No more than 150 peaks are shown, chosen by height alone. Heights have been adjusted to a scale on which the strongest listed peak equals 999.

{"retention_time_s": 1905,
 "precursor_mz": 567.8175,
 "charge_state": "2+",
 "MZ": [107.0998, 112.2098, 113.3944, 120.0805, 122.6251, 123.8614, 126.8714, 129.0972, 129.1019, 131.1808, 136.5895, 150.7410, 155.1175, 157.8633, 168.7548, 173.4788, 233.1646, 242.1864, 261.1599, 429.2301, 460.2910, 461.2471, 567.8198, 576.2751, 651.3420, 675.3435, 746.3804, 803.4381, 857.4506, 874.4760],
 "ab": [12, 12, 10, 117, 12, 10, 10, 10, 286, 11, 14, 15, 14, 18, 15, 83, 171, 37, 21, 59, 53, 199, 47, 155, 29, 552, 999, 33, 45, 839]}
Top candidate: FLKAVDTNRA
Chance of being right: 0.98
PTMs: none; Calculated mass: 1133.6193 Da; Precursor mass error: +1.0 ppm; Backbone bonds with an ion: 5 of 9; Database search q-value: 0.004; Protein match: Plexin domain-containing protein 2 (PLXDC2, Q6UX71); Protein positions: 71-80; Precursor neutral mass: 1133.620 Da
Explained peaks: 120.0805 Imm-F; 233.1646 a2; 242.1864 internal-LK; 261.1599 b2; 429.2301 y8-17^2; 460.2910 b4; 461.2471 y4; 567.8198 p^2; 576.2751 y5; 675.3435 y6; 746.3804 y7; 857.4506 y8-17; 874.4760 y8

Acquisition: Sample source (organism): Homo sapiens. Sample details: run type: fraction series; strain: SK-N-MC expressing HLA-A*02:01; material: cells; health: Ewing sarcoma; treatment: untreated; extract: HLA class I peptides (bb7.2 immunoprecipitation); fraction: 2. Protease: none. The mass spectrometer was Orbitrap Fusion.